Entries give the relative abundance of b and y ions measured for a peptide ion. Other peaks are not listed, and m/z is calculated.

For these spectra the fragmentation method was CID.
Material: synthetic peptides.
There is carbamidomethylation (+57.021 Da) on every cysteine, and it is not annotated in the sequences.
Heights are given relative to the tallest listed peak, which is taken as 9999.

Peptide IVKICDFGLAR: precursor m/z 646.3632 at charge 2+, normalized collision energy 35
213.16 | 146 b2
246.16 | 144 y2
282.17 | 2 y5(2+)
339.68 | 8 y6(2+)
341.25 | 413 b3
359.24 | 100 y3
365.20 | 6 b6(2+)
416.26 | 399 y4
438.74 | 15 b7(2+)
454.34 | 1717 b4
467.25 | 15 b8(2+)
476.24 | 68 y8(2+)
523.79 | 53 b9(2+)
540.29 | 9999 y9(2+)
559.31 | 24 b10(2+)
563.33 | 2968 y5
589.82 | 1584 y10(2+)
614.37 | 349 b5
678.36 | 776 y6
729.40 | 1712 b6
838.39 | 5375 y7
876.46 | 184 b7
933.49 | 98 b8
951.47 | 4753 y8
1046.57 | 209 b9
1079.57 | 1395 y9
1117.61 | 208 b10
1178.64 | 41 y10

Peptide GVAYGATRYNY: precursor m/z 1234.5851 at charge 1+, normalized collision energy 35
391.20 | 265 b4
448.22 | 63 b5
459.19 | 295 y3
519.26 | 582 b6
615.29 | 1192 y4
620.30 | 730 b7
716.34 | 1700 y5
776.40 | 7963 b8
787.37 | 726 y6
844.39 | 2077 y7
939.47 | 2383 b9
1007.46 | 2646 y8
1053.51 | 9999 b10
1078.50 | 1405 y9

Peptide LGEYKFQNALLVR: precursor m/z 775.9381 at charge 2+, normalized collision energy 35
274.19 | 269 y2
300.16 | 545 b3
387.27 | 729 y3
433.72 | 5 b7(2+)
463.22 | 769 b4
480.78 | 43 y8(2+)
500.36 | 677 y4
526.26 | 18 b9(2+)
544.83 | 1344 y9(2+)
571.39 | 787 y5
582.81 | 50 b10(2+)
591.31 | 500 b5
626.36 | 4182 y10(2+)
639.35 | 48 b11(2+)
685.44 | 1921 y6
688.88 | 12 b12(2+)
690.89 | 497 y11(2+)
719.40 | 1211 y12(2+)
738.38 | 1136 b6
813.49 | 3589 y7
866.44 | 554 b7
960.56 | 9999 y8
980.48 | 234 b8
1051.52 | 330 b9
1088.66 | 1987 y9
1164.60 | 542 b10
1251.72 | 450 y10
1277.69 | 309 b11
1376.76 | 651 b12
1380.76 | 30 y11
1437.78 | 12 y12

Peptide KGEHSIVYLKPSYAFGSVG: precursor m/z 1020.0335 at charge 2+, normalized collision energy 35
315.17 | 95 b3
319.16 | 20 y4
452.23 | 523 b4
466.23 | 418 y5
514.28 | 25 b9(2+)
537.27 | 252 y6
539.26 | 311 b5
563.30 | 47 y11(2+)
578.33 | 236 b10(2+)
652.34 | 1501 b6
670.37 | 67 b12(2+)
694.37 | 948 y13(2+)
700.33 | 136 y7
750.91 | 92 y14(2+)
751.41 | 4709 b7
787.36 | 694 y8
787.42 | 694 b14(2+)
794.42 | 42 y15(2+)
860.96 | 2129 b15(2+)
862.95 | 383 y16(2+)
884.41 | 5009 y9
889.47 | 1322 b16(2+)
914.47 | 2944 b8
927.48 | 374 y17(2+)
932.98 | 3496 b17(2+)
955.99 | 1377 y18(2+)
982.52 | 9999 b18(2+)
1012.51 | 945 y10
1027.56 | 6240 b9
1125.59 | 1395 y11
1155.65 | 6508 b10
1252.70 | 193 b11
1288.66 | 3188 y12
1339.74 | 359 b12
1387.73 | 2088 y13
1500.81 | 656 y14
1502.80 | 896 b13
1573.84 | 1018 b14
1587.84 | 730 y15
1720.91 | 102 b15
1724.90 | 328 y16
1777.93 | 34 b16
1853.94 | 12 y17
1864.96 | 7 b17
1910.96 | 51 y18

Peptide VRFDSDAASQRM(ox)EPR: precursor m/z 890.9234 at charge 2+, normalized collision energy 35
256.18 | 97 b2
272.17 | 1553 y2
401.21 | 273 y3
403.25 | 163 b3
518.27 | 7294 b4
531.26 | 312 y9(2+)
539.25 | 19 b10(2+)
548.25 | 344 y4
605.30 | 469 b5
617.30 | 98 b11(2+)
632.29 | 187 y11(2+)
704.35 | 190 y5
720.33 | 9960 b6
755.34 | 1037 b13(2+)
763.34 | 559 y13(2+)
791.37 | 606 b7
803.87 | 3686 b14(2+)
832.41 | 1999 y6
841.39 | 9999 y14(2+)
862.41 | 571 b8
919.44 | 119 y7
949.44 | 155 b9
990.48 | 208 y8
1061.52 | 7426 y9
1077.50 | 388 b10
1176.54 | 390 y10
1233.60 | 475 b11
1263.57 | 3867 y11
1378.60 | 176 y12
1380.63 | 617 b12
1509.68 | 2003 b13
1525.67 | 134 y13
1606.73 | 111 b14

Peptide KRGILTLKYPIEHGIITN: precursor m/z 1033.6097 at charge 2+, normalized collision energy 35
342.22 | 48 b3
347.19 | 20 y3
455.31 | 185 b4
460.28 | 28 y4
497.27 | 17 y9(2+)
517.30 | 72 y5
537.35 | 27 b9(2+)
568.39 | 396 b5
642.41 | 64 b11(2+)
642.85 | 11 y11(2+)
654.36 | 1383 y6
669.44 | 206 b6
699.39 | 61 y12(2+)
706.93 | 118 b12(2+)
775.46 | 2383 b13(2+)
782.52 | 1329 b7
783.40 | 710 y7
803.98 | 1411 b14(2+)
806.46 | 19 y14(2+)
860.52 | 5141 b15(2+)
863.00 | 128 y15(2+)
891.51 | 146 y16(2+)
896.48 | 265 y8
910.62 | 4104 b8
917.06 | 9999 b16(2+)
967.58 | 6025 b17(2+)
969.56 | 1158 y17(2+)
993.54 | 4328 y9
1073.68 | 5224 b9
1156.60 | 2202 y10
1170.74 | 144 b10
1283.82 | 1254 b11
1284.69 | 1369 y11
1397.78 | 371 y12
1412.86 | 3139 b12
1498.83 | 298 y13
1549.92 | 897 b13
1606.94 | 105 b14
1611.91 | 148 y14
1720.03 | 69 b15
1724.99 | 23 y15
1782.02 | 296 y16
1833.11 | 17 b16